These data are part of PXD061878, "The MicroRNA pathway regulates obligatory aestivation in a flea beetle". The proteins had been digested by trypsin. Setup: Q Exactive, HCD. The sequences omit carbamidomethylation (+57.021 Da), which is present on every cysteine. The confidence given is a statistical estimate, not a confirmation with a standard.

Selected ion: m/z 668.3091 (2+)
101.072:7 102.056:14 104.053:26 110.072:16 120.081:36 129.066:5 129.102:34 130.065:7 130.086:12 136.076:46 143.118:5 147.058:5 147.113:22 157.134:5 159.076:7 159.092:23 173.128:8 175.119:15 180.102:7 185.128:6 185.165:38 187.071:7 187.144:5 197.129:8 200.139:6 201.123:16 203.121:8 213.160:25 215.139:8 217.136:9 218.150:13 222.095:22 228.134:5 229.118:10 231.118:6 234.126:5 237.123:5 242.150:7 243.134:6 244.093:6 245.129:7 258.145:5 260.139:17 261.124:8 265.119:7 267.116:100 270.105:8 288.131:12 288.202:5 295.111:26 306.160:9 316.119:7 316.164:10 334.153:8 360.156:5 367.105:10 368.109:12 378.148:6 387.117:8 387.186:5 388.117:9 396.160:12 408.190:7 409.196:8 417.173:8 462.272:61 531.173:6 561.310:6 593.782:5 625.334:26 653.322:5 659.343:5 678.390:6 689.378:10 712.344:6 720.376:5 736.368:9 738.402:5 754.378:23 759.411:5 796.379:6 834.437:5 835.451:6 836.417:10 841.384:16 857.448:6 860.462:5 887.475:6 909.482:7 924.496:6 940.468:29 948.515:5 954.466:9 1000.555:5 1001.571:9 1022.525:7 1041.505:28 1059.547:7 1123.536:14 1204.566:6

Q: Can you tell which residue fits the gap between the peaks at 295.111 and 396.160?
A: The separation is 101.049, consistent with threonine (T) at residue mass 101.048.

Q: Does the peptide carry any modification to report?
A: No.

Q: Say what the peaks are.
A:
* 147.113 = y1
* 218.150 = y2
* 462.272 = y4
* 625.334 = y5
* 754.378 = y6
* 1041.505 = y8
* 1204.566 = y9
* 295.111 = b2
* 396.160 = b3
* 129.102 = y1-H2O
* 130.086 = y1-NH3
* 200.139 = y2-H2O
* 201.123 = y2-NH3
* 736.368 = y6-H2O
* 593.782 = y9-H2O++
* 378.148 = b3-H2O
* 267.116 = a2
* 217.136 = internal PF-CO
* 237.123 = internal YT-CO
* 245.129 = internal PF
* 261.124 = internal YP
* 265.119 = internal YT
* 316.164 = internal PFA
* 408.190 = internal YPF
* 102.056 = imm E
* 104.053 = imm M
* 120.081 = imm F
* 136.076 = imm Y
* 159.092 = imm W

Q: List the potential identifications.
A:
1) MYTWEYPFAK 99%